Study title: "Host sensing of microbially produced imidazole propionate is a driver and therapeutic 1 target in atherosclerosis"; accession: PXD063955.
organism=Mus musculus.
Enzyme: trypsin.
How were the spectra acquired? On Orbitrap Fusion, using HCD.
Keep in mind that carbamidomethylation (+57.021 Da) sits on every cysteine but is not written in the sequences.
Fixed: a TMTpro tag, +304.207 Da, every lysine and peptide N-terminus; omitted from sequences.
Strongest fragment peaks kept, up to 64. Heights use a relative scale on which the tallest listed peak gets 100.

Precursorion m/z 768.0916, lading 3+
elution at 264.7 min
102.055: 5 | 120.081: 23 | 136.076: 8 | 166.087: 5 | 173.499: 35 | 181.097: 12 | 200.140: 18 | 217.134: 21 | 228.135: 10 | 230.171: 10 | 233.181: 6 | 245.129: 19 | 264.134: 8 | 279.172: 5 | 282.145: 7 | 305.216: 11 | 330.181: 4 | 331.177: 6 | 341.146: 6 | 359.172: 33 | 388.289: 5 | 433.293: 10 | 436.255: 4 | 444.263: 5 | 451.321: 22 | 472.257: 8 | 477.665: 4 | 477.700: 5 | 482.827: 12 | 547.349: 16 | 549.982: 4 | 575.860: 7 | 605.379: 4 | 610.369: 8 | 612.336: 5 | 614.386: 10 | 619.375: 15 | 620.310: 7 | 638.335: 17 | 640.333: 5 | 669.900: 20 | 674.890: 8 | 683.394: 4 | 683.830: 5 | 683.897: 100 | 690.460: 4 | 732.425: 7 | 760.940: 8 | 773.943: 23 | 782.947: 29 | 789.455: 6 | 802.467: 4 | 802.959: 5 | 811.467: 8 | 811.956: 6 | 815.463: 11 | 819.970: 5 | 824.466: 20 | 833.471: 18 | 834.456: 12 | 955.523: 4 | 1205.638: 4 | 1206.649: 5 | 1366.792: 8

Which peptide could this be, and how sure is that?
* QKVEGSEPTTPFNLF | very strong

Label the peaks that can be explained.
b7++ = 683.897; int(PFN) = 359.172; b9++ = 782.947; Imm-F = 120.081; b9-H2O++ = 773.943; int(PF-CO) = 217.134; b10-H2O++ = 824.466; int(PF) = 245.129; int(NL-CO) = 200.140; b10++ = 833.471; b4++ = 547.349; b6++ = 619.375; b3++ = 482.827; whole tag = 305.216; int(NL) = 228.135; b2++ = 433.293; int(PFNL) = 472.257; b6-H2O++ = 610.369; b7 = 1366.792; b7-H2O++ = 674.890; b5++ = 575.860; b8++ = 732.425; y5-NH3 = 620.310; Imm-E = 102.055; y2 = 279.172; y1 = 166.087

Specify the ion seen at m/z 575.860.
That's b5++ at m/z 575.860, in other words the first 5 residues (QKVEG), charge 2+.